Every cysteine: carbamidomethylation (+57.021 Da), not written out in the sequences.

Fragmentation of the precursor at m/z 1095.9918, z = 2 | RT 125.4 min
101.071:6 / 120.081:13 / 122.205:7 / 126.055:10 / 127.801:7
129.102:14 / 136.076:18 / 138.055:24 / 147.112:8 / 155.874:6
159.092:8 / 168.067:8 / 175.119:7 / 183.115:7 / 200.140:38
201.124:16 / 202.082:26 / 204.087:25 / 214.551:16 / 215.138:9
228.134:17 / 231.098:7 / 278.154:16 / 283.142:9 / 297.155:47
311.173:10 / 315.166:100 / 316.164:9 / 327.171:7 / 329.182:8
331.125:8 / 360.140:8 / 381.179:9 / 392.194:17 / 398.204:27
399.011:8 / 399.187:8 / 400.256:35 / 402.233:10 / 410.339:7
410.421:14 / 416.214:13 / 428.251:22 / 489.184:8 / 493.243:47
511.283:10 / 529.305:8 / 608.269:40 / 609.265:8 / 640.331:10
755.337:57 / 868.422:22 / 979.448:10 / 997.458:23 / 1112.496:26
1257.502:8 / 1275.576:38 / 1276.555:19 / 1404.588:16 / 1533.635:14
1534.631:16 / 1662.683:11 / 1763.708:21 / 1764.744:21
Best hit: ISNITEEEYDELFDTNMK [secure, 99%]
Modifications: none
Mass error: +0.7 ppm
Bonds covered: 16 of 17
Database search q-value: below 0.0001
From protein: Ketoreductase domain-containing protein (DPMN_145135, A0A9D4IX74)
Location: 102-119
Annotated peaks:
101.071:6 <unassigned> / 120.081:13 <F immonium> / 122.205:7 <unassigned> / 126.055:10 <unassigned> / 127.801:7 <unassigned>
129.102:14 <y1-H2O> / 136.076:18 <Y immonium> / 138.055:24 <unassigned> / 147.112:8 <y1> / 155.874:6 <unassigned>
159.092:8 <unassigned> / 168.067:8 <unassigned> / 175.119:7 <unassigned> / 183.115:7 <b2-H2O> / 200.140:38 <int(NI-CO)>
201.124:16 <b2> / 202.082:26 <int(SN)> / 204.087:25 <unassigned> / 214.551:16 <unassigned> / 215.138:9 <int(IT)>
228.134:17 <int(NI)> / 231.098:7 <int(TE)> / 278.154:16 <y2> / 283.142:9 <unassigned> / 297.155:47 <b3-H2O>
311.173:10 <int(NIT-H2O)> / 315.166:100 <b3> / 316.164:9 <unassigned> / 327.171:7 <unassigned> / 329.182:8 <int(NIT)>
331.125:8 <int(DTN)> / 360.140:8 <int(TEE)> / 381.179:9 <unassigned> / 392.194:17 <y3> / 398.204:27 <unassigned>
399.011:8 <unassigned> / 399.187:8 <unassigned> / 400.256:35 <a4> / 402.233:10 <unassigned> / 410.339:7 <unassigned>
410.421:14 <unassigned> / 416.214:13 <int(SNIT)> / 428.251:22 <b4> / 489.184:8 <int(TEEE)> / 493.243:47 <y4>
511.283:10 <b5-H2O> / 529.305:8 <b5> / 608.269:40 <y5> / 609.265:8 <unassigned> / 640.331:10 <b6-H2O>
755.337:57 <y6> / 868.422:22 <y7> / 979.448:10 <y8-H2O> / 997.458:23 <y8> / 1112.496:26 <y9>
1257.502:8 <unassigned> / 1275.576:38 <y10> / 1276.555:19 <unassigned> / 1404.588:16 <y11> / 1533.635:14 <y12>
1534.631:16 <y12 iso1> / 1662.683:11 <y13> / 1763.708:21 <y14> / 1764.744:21 <unassigned>

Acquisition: The sample was sourced from Dreissena rostriformis bugensis. Experimental condition: material: digestive gland. Peptides were generated by digestion with trypsin. Analysis was carried out on Q Exactive HF-X.